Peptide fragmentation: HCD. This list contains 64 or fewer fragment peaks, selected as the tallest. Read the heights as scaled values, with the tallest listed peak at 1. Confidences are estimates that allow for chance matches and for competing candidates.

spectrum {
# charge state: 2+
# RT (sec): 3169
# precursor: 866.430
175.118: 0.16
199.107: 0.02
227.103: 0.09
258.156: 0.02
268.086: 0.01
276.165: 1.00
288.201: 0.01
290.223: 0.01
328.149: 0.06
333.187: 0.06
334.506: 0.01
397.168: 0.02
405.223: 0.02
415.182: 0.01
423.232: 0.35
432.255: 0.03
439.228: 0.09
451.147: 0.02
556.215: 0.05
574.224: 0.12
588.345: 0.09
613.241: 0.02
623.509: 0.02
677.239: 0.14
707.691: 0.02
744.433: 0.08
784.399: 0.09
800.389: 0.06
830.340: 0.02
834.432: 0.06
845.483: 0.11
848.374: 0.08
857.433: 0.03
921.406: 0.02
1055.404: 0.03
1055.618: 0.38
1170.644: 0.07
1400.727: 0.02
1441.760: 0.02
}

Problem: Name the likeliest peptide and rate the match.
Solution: PETSM[+15.9949]DPITGVGVVASR (very strong, 99%)

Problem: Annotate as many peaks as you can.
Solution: y1 175.118, a2 199.107, b2 227.103, b3 328.149, y3 333.187, b4-H2O 397.168, b4 415.182, y4 432.255, int(TSM[+15.9949]D) 451.147, y6 588.345, b6-CH4SO 613.241, b6 677.239, y8 744.433, precursor-CH4SO++ 834.432, y9 845.483, precursor-H2O++ 857.433, y11 1055.618, y12 1170.644, y15-CH4SO 1441.760

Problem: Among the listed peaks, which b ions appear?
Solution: b2, b3, b4 and b6.

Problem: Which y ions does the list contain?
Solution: y1, y3, y4, y6, y8, y9, y11 and y12.

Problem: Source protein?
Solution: Multivesicular body subunit 12B (MVB12B, Q9H7P6), residues 43 to 59.